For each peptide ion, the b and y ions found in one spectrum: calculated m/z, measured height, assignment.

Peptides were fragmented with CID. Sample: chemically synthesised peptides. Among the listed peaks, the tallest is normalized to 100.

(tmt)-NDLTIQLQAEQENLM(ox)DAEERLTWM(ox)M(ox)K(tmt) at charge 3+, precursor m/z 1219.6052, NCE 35
459.240 17 b2
778.394 25 y10^2+
786.456 8 b5
1027.599 8 b7
1155.657 100 b8
1251.579 8 y18^2+
1355.737 8 b10
1567.752 17 b24^2+
1599.788 17 y24^2+
1612.838 8 b12

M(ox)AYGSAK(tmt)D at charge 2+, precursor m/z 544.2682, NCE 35
219.080 18 b2
325.190 2 y4^2+
353.700 3 y5^2+
382.143 45 b3
435.232 22 y6^2+
439.165 9 b4
470.750 5 y7^2+
477.749 38 b7^2+
491.303 34 y2
526.197 100 b5
562.340 32 y3
597.234 8 b6
649.372 16 y4
706.393 85 y5
869.457 36 y6
940.494 2 y7

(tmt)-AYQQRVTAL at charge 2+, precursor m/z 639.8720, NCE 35
301.207 38 b1
438.748 92 b5^2+
464.271 50 b2
488.282 23 b6^2+
538.806 96 b7^2+
559.356 19 y5
574.325 100 b8^2+
592.329 81 b3
687.415 19 y6
720.388 50 b4
815.473 35 y7
876.489 4 b5
975.557 4 b6
978.537 85 y8
1076.605 4 b7

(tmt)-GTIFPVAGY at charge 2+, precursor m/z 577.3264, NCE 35
182.081 15 y1
239.103 27 y2
310.140 33 y3
409.208 8 y4
501.323 21 b3
506.261 85 y5
648.392 100 b4
653.329 19 y6
844.513 71 b6
915.550 58 b7
972.572 33 b8

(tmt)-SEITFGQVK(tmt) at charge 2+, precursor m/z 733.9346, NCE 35
317.202 12 b1
376.276 48 y1
446.245 75 b2
475.344 27 y2
559.329 43 b3
575.837 1 y8^2+
603.403 13 y3
660.377 100 b4
807.445 79 b5
864.466 20 b6
908.540 83 y6
992.525 46 b7
1021.624 46 y7
1091.593 35 b8
1150.667 18 y8

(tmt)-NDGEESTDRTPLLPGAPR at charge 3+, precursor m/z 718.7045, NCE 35
272.172 4 y2
343.209 4 y3
344.213 7 b1
362.229 4 y7^2+
400.230 6 y4
410.756 3 y8^2+
459.240 53 b2
497.283 43 y5
516.262 7 b3
596.844 7 y11^2+
610.367 10 y6
617.281 34 b9^2+
645.304 40 b4
647.367 9 y12^2+
667.805 19 b10^2+
690.883 100 y13^2+
723.451 1 y7
755.405 62 y14^2+
772.873 19 b12^2+
774.347 37 b5
820.504 54 y8
829.415 46 b13^2+
848.437 59 y16^2+
861.379 7 b6
877.942 7 b14^2+
905.950 12 y17^2+
906.452 31 b15^2+
921.552 26 y9
941.971 40 b16^2+
962.426 15 b7
990.497 24 b17^2+
1077.653 46 y10

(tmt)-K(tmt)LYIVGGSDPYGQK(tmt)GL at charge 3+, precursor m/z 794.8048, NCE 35
294.218 2 b1^2+
350.760 3 b2^2+
432.291 13 b3^2+
447.766 5 y6^2+
488.833 14 b4^2+
496.292 11 y7^2+
538.368 12 b5^2+
546.381 5 y3
553.806 2 y8^2+
566.878 7 b6^2+
587.428 6 b1
595.389 6 b7^2+
638.905 6 b8^2+
654.343 3 y11^2+
674.440 5 y4
696.419 100 b9^2+
700.512 6 b2
703.878 3 y12^2+
731.461 15 y5
744.945 10 b10^2+
760.420 6 y13^2+
826.477 6 b11^2+
841.951 16 y14^2+
854.987 2 b12^2+
863.576 3 b3
894.525 4 y6
919.017 4 b13^2+
976.660 6 b4
991.577 44 y7
1075.728 5 b5
1106.604 3 y8
1126.156 1 b15^2+
1132.749 2 b6
1189.771 2 b7
1193.636 1 y9
1250.658 2 y10
1276.803 1 b8
1307.679 6 y11
1391.830 6 b9
1406.748 2 y12